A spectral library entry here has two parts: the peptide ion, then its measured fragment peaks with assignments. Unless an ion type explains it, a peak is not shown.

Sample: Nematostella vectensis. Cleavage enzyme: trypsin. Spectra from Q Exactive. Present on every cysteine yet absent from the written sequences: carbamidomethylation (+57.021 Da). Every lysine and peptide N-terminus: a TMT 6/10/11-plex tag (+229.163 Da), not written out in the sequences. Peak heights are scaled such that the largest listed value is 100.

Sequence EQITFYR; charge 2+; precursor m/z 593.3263
101.071/6.4 Imm-Q
102.055/5.3 Imm-E
112.087/13.7 Imm-R-NH3
120.081/52.4 Imm-F
136.075/70.2 Imm-Y
158.092/22.0 y1-NH3
175.118/100.0 y1
230.169/73.6 intact tag
321.154/26.6 y2-NH3
331.217/13.4 a1
338.180/5.6 y2
359.211/25.2 b1
459.276/5.5 a2
468.223/6.8 y3-NH3
487.270/42.8 b2
572.357/10.3 a3
584.319/7.9 precursor-H2O 2+
586.295/6.0 y4
600.354/26.9 b3
673.403/4.9 a4
683.391/13.5 b4-H2O
699.378/5.6 y5
701.400/42.7 b4
810.413/4.9 y6-NH3
820.473/10.4 a5
827.439/19.4 y6
830.453/8.7 b5-H2O
848.468/27.3 b5
1011.527/3.9 b6
Estimated confidence: very high, 99%

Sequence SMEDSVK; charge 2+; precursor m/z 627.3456
230.170/100.0 intact tag
289.207/10.5 a1
317.201/25.9 b1
376.275/50.5 y1
420.247/6.7 a2
430.232/2.2 b2-H2O
448.241/13.2 b2
475.343/11.3 y2
549.290/6.2 a3
562.375/63.1 y3
577.284/18.2 b3
674.300/2.4 b4-H2O
677.401/19.3 y4
692.311/70.5 b4
751.348/3.0 a5
761.331/4.3 b5-H2O
779.343/28.7 b5
806.445/12.4 y5
850.415/11.5 a6
878.410/21.0 b6
937.487/15.0 y6
Estimated confidence: very high, 99%

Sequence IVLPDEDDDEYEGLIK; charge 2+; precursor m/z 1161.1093
136.075/6.5 Imm-Y
213.086/3.5 internal-PD
230.169/100.0 intact tag
315.258/33.1 a1
342.128/2.6 internal-PDE
343.253/74.8 b1
376.274/54.2 y1
414.326/11.0 a2
442.321/93.4 b2
457.155/3.5 internal-PDED
489.358/22.3 y2
527.411/9.2 a3
555.404/52.0 b3
572.181/3.4 internal-PDEDD
602.441/5.1 y3
659.463/21.7 y4
687.206/3.7 internal-PDEDDD
767.482/9.4 b5
788.504/6.0 y5
951.567/5.6 y6
1011.553/2.5 b7
1080.610/6.3 y7
1195.642/3.1 y8
1241.607/3.5 b9
1310.663/2.2 y9
1749.791/2.2 y13-NH3
1766.807/3.1 y13
Estimated confidence: very high, 99%

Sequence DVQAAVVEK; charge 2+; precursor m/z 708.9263
102.055/8.4 Imm-E
230.169/100.0 intact tag
345.196/72.9 b1
370.207/3.8 internal-VQAA
376.274/58.4 y1
416.269/22.4 a2
444.264/32.1 b2
487.307/3.5 y2-H2O
505.316/32.8 y2
544.329/8.4 a3
572.322/43.5 b3
604.385/36.6 y3
615.364/7.4 a4
643.359/34.1 b4
686.401/5.5 a5
703.452/22.7 y4
714.395/55.6 b5
774.490/23.4 y5
785.468/4.2 a6
813.463/44.9 b6
845.525/28.4 y6
912.531/23.8 b7
956.559/6.7 y7-NH3
973.584/16.1 y7
1041.574/16.4 b8
1072.653/15.5 y8
Estimated confidence: very high, 99%

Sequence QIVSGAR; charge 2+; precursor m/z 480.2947
101.071/2.5 Imm-Q
112.087/19.5 Imm-R-NH3
145.060/2.9 internal-SG
157.108/3.7 y1-H2O
158.092/41.0 y1-NH3
175.118/100.0 y1
185.164/2.9 internal-IV-CO
213.159/2.5 internal-IV
216.097/5.6 internal-SGA
229.128/13.5 y2-NH3
230.169/50.0 intact tag
246.155/3.1 y2
286.150/16.0 y3-NH3
303.176/8.0 y3
315.165/2.4 internal-VSGA
330.232/22.9 a1
358.227/62.9 b1
373.181/17.2 y4-NH3
390.208/11.5 y4
443.316/11.2 a2
471.314/50.8 b2
472.249/6.6 y5-NH3
489.276/19.4 y5
542.384/4.4 a3
570.379/39.9 b3
585.333/3.3 y6-NH3
602.359/36.8 y6
639.399/4.1 b4-H2O
657.410/23.1 b4
696.421/11.4 b5-H2O
714.431/45.4 b5
757.473/12.4 a6
785.467/11.7 b6
Estimated confidence: very high, 99%

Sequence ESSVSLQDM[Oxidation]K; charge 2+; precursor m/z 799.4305
230.169/100.0 intact tag
331.216/16.3 a1
359.211/30.8 b1
376.274/24.3 y1
446.243/16.5 b2
459.311/65.5 y2-CH4SO
505.279/7.6 a3
523.309/23.2 y2
533.275/24.1 b3
574.337/10.3 y3-CH4SO
604.348/13.3 a4
614.332/5.4 b4-H2O
632.343/23.4 b4
719.375/23.6 b5
804.460/5.3 a6
815.477/7.8 y5-CH4SO
832.457/15.1 b6
902.511/26.4 y6-CH4SO
960.516/16.2 b7
966.509/5.8 y6
1001.581/7.9 y7-CH4SO
1047.550/9.8 a8
1075.544/60.3 b8
1088.614/10.5 y8-CH4SO
1175.642/18.4 y9-CH4SO
Estimated confidence: very high, 99%